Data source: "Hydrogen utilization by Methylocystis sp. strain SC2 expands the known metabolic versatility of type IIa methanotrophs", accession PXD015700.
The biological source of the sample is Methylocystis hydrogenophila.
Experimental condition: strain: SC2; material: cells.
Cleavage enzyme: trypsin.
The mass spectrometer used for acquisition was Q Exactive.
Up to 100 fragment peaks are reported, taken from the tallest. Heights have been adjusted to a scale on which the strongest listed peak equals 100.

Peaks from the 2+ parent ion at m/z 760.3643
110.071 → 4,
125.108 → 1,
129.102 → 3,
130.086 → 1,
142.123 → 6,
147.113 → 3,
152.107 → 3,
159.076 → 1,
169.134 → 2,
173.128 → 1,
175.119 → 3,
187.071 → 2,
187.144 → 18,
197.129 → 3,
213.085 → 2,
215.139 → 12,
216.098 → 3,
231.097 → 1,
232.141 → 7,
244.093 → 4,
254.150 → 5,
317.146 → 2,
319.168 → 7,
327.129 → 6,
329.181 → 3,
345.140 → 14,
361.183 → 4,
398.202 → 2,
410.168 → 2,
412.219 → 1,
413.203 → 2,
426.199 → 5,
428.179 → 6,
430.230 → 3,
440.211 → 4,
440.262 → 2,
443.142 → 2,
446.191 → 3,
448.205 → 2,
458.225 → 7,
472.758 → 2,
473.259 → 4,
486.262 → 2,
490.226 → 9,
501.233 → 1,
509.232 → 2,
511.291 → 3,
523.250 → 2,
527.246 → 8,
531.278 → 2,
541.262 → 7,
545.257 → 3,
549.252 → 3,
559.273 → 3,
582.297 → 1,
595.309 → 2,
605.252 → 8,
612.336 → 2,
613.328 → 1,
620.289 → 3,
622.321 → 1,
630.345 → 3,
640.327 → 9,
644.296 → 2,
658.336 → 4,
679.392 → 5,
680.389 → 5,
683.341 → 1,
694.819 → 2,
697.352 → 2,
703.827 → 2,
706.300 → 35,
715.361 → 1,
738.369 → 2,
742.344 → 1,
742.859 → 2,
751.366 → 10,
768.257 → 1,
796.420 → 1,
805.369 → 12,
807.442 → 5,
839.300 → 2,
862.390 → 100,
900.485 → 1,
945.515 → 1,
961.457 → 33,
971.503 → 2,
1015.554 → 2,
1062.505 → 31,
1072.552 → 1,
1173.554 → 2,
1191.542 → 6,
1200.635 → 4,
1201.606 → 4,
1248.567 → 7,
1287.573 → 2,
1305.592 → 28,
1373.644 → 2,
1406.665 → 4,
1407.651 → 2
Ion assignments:
* 175.119 = y1
* 232.141 = y2
* 361.183 = y3
* 490.226 = y4
* 605.252 = y5
* 706.300 = y6
* 805.369 = y7
* 862.390 = y8
* 961.457 = y9
* 1305.592 = y13
* 703.827 = y14 2+
* 215.139 = b2
* 559.273 = b6
* 658.336 = b7
* 715.361 = b8
* 1287.573 = y13-H2O
* 644.296 = y13-H2O 2+
* 694.819 = y14-H2O 2+
* 197.129 = b2-H2O
* 541.262 = b6-H2O
* 640.327 = b7-H2O
* 697.352 = b8-H2O
* 796.420 = b9-H2O
* 187.144 = a2
* 531.278 = a6
* 630.345 = a7
* 751.366 = precursor-H2O 2+
* 159.076 = int GE-CO
* 187.071 = int GE
* 345.140 = int SGEA
Rank 1: LTSGEAVGVTDEEGR [85%]; or LTSGAEVGVTDEEGR [10%]
The peaks leave doubt about the order of one residue pair.
Mods: none; Elemental formula: C61H102N18O27; Share of listed intensity explained: 59%; Bonds covered: 11 of 14; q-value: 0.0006; Observed mass: 1518.714 Da; Residues whose order the peaks leave open: S3-A6